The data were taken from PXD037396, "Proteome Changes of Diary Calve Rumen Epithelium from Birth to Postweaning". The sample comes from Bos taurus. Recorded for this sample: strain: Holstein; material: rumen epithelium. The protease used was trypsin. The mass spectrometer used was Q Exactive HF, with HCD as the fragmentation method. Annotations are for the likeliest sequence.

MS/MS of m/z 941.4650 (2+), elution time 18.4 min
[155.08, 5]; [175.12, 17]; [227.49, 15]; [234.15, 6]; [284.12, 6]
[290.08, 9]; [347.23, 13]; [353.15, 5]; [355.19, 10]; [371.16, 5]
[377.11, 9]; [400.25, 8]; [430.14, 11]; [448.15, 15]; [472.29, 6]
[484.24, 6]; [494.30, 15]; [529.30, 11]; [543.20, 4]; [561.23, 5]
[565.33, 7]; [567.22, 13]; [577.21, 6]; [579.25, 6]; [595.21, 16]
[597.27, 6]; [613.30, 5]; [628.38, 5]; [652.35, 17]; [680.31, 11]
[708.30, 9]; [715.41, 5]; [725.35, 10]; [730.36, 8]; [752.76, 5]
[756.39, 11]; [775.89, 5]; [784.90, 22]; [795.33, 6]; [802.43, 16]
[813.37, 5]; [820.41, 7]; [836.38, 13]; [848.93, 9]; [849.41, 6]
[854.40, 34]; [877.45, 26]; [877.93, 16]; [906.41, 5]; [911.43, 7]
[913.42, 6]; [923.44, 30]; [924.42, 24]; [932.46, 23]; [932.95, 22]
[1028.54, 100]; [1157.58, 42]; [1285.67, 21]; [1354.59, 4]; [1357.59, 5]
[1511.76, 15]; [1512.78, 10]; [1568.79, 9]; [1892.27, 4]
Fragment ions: 175.12 y1 +R, 472.29 y4 +PLS, 529.30 y5 +G, 628.38 y6 +V, 715.41 y7 +S, 802.43 y8 +S, 1028.54 y10 +PE, 1157.58 y11 +E, 1285.67 y12 +K, 1511.76 y14 +PE, 756.39 y14++, 1568.79 y15 +G, 784.90 y15++, 820.41 y16++ +A, 848.93 y17++ +G, 877.45 y18++ +G, 371.16 b6, 597.27 b8 +PE, 725.35 b9 +K, 854.40 b10 +E, 775.89 y15-H2O++, 579.25 b8-H2O, 836.38 b10-H2O, 932.46 precursor-H2O++, 932.95 precursor-NH3++, 155.08 GP internal, 284.12 GPE internal, 355.19 PEK internal, 484.24 PEKE internal
Best match: GAGGAGPEKEPESSVGPLSR
Match confidence: near certain
Could also be: -
Molecular formula: C78H128N24O30; Bond coverage: 14 of 19; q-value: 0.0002; From protein: Ladinin 1 (LAD1, A0A3S5ZP82); Residues: 251-270; Species: Bos taurus; Precursor neutral mass: 1880.915 Da